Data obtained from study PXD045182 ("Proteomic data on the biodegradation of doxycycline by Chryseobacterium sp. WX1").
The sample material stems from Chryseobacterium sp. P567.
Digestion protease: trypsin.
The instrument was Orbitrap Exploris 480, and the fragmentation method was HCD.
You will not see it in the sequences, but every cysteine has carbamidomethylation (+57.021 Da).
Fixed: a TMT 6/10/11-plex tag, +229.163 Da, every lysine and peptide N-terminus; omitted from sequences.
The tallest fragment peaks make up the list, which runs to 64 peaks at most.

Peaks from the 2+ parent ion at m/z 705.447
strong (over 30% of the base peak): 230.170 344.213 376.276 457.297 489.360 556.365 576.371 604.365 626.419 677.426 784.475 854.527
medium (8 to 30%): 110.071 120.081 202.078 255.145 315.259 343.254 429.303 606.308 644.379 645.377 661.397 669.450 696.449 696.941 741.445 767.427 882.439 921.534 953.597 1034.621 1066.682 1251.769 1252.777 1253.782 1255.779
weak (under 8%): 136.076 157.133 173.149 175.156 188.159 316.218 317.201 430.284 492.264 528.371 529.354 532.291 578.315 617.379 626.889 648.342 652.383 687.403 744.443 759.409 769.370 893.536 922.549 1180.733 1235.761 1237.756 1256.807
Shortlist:
1) NLVIDHIK [high, 99%]
Modified residues: only the fixed ones
Theoretical neutral mass: 1408.8808 Da
Explained intensity: 62%
Bond coverage: 7 of 7
Order taken from the database: none
Peak assignments: 230.17 -> cleaved tag, 489.36 -> y2, 376.28 -> y1, 457.30 -> b2, 626.42 -> y3, 784.48 -> b5, 556.37 -> b3, 344.21 -> b1, 854.53 -> y5, 921.53 -> b6, 741.45 -> y4, 429.30 -> a2, 669.45 -> b4, 953.60 -> y6, 110.07 -> imm(H), 696.45 -> p-H2O^2+, 696.94 -> p-NH3^2+, 1034.62 -> b7, 1066.68 -> y7, 316.22 -> a1, 528.37 -> a3, 893.54 -> a6